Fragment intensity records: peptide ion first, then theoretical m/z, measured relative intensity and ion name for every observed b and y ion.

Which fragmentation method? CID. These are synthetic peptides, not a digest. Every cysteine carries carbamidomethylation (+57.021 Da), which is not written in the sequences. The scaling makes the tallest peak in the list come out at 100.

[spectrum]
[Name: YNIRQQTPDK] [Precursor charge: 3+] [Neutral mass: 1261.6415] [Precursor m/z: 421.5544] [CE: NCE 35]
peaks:
147.113 [4%] "y1"
262.140 [2%] "y2"
274.153 [3%] "b4^2"
278.114 [18%] "b2"
338.182 [3%] "b5^2"
359.193 [30%] "y3"
391.198 [6%] "b3"
402.212 [2%] "b6^2"
436.733 [17%] "y7^2"
452.735 [6%] "b7^2"
460.240 [6%] "y4"
493.275 [100%] "y8^2"
547.299 [2%] "b4"
550.296 [34%] "y9^2"
558.775 [3%] "b9^2"
588.299 [2%] "y5"
716.357 [2%] "y6"

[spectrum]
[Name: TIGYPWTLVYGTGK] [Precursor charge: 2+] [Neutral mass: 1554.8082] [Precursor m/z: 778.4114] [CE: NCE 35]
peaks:
272.160 [5%] "b3"
305.182 [2%] "y3"
362.203 [2%] "y4"
435.224 [14%] "b4"
525.267 [6%] "y5"
532.277 [1%] "b5"
561.303 [18%] "y10^2"
624.335 [4%] "y6"
642.835 [5%] "y11^2"
671.346 [8%] "y12^2"
718.356 [2%] "b6"
727.888 [1%] "y13^2"
737.419 [3%] "y7"
838.467 [4%] "y8"
1024.546 [3%] "y9"
1031.556 [1%] "b9"
1121.599 [100%] "y10"
1284.662 [2%] "y11"
1341.684 [22%] "y12"

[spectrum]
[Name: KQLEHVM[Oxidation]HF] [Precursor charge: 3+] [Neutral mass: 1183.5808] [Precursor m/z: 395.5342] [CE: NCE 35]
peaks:
166.086 [45%] "y1"
257.161 [3%] "b2"
275.128 [8%] "y4^2"
303.145 [8%] "y2"
318.677 [16%] "b5^2"
343.658 [16%] "y5^2"
441.729 [3%] "b7^2"
450.181 [18%] "y3"
464.721 [24%] "y7^2"
499.287 [5%] "b4"
510.258 [100%] "b8^2"
528.750 [39%] "y8^2"
549.249 [21%] "y4"
636.346 [8%] "b5"

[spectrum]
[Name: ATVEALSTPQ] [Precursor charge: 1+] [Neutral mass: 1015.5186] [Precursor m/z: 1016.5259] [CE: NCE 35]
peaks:
545.293 [3%] "y5"
585.324 [27%] "b6"
616.330 [5%] "y6"
672.356 [11%] "b7"
745.373 [8%] "y7"
773.404 [100%] "b8"
870.457 [5%] "b9"

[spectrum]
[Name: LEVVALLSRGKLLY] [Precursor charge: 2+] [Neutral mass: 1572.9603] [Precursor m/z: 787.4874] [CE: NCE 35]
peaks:
243.134 [13%] "b2"
295.165 [3%] "y2"
342.202 [19%] "b3"
408.249 [2%] "y3"
441.271 [6%] "b4"
512.308 [14%] "b5"
519.819 [4%] "b10^2"
531.837 [1%] "y9^2"
536.344 [3%] "y4"
567.356 [5%] "y10^2"
583.866 [9%] "b11^2"
593.366 [9%] "y5"
616.890 [12%] "y11^2"
625.392 [21%] "b6"
640.408 [100%] "b12^2"
666.424 [26%] "y12^2"
696.951 [82%] "b13^2"
730.945 [4%] "y13^2"
738.476 [13%] "b7"
749.467 [13%] "y6"
825.508 [8%] "b8"
836.499 [40%] "y7"
949.583 [37%] "y8"
981.609 [30%] "b9"
1038.631 [11%] "b10"
1062.667 [28%] "y9"
1133.704 [28%] "y10"
1166.726 [42%] "b11"
1232.772 [8%] "y11"
1279.810 [8%] "b12"
1331.841 [3%] "y12"

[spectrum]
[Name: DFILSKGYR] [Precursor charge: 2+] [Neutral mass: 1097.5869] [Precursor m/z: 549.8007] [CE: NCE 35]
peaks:
175.119 [5%] "y1"
262.153 [2%] "y4^2"
263.103 [50%] "b2"
305.669 [2%] "y5^2"
338.182 [4%] "y2"
362.211 [14%] "y6^2"
376.187 [42%] "b3"
395.204 [34%] "y3"
418.753 [51%] "y7^2"
489.271 [9%] "b4"
492.287 [69%] "y8^2"
523.299 [21%] "y4"
576.303 [6%] "b5"
610.331 [83%] "y5"
723.415 [100%] "y6"
761.419 [1%] "b7"
836.499 [22%] "y7"
924.483 [2%] "b8"